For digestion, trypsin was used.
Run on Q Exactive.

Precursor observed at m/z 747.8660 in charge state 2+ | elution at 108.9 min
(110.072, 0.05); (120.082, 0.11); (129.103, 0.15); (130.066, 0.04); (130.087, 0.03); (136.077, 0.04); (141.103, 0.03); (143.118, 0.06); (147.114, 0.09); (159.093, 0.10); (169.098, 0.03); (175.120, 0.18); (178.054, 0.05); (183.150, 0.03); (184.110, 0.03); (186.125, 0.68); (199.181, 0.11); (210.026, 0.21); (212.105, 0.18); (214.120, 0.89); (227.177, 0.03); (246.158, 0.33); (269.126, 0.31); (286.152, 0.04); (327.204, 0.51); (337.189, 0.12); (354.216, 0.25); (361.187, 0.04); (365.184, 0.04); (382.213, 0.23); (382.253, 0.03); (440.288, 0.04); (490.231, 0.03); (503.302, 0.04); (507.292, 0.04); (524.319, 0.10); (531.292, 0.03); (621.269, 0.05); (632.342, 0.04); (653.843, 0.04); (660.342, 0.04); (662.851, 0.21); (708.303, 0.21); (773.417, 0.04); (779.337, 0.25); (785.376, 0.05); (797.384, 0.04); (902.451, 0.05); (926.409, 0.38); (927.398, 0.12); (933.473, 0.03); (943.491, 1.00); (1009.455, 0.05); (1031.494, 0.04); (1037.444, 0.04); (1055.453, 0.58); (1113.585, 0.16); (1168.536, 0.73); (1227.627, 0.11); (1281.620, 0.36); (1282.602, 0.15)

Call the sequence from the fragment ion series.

Neutral precursor mass: 1493.717 Da, from m/z 747.8660 at charge 2+.

y series read C-terminus first; origin at water plus a proton (19.018):
y1 175.120: +156.102 = R
y2 246.158: +71.038 = A
y3 361.187: +115.029 = D
y4 490.231: +129.044 = E
y5 621.269: +131.038 = M
y6 708.303: +87.034 = S
y7 779.337: +71.034 = A
y8 926.409: +147.072 = F
y9 1055.453: +129.044 = E
y10 1168.536: +113.083 = L/I
y11 1281.620: +113.084 = L/I
MH+ exceeds the last y ion by 213.10, corresponding to tentatively G + R, or N + V, order unknown

b fragments, read from the N-terminus, starting with one proton (1.007):
b2 214.120: +213.113 = tentatively G + R, or N + V, order unknown
b3 327.204: +113.084 = L/I
b4 440.288: +113.084 = L/I

So far the sequence reads <gap 213.113>LLEFASMEDAR, with masses in place of the unread parts. Mass does not tell L from I, so L stands for either.

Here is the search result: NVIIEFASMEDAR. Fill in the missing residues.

213.113: NV, 213.111 by calculation
Its calculated mass is 1493.718 Da, and the precursor gives 1493.717.

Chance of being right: 99%
Peak identities: {"immonium F": 120.082, "y1": 175.120, "a2": 186.125, "II-CO internal": 199.181, "b2": 214.120, "II internal": 227.177, "y2": 246.158, "b3": 327.204, "y3": 361.187, "b4": 440.288, "y4": 490.231, "y5": 621.269, "y6": 708.303, "y7": 779.337, "y8": 926.409, "y9-H2O": 1037.444, "y9": 1055.453, "y10": 1168.536, "y11": 1281.620}
Likely co-fragmented peptide: GLPNGLPVDEWGIK/2 at m/z 747.90, with y1 147.114, b4 382.213, y4 503.302, y5 632.342, y8 943.491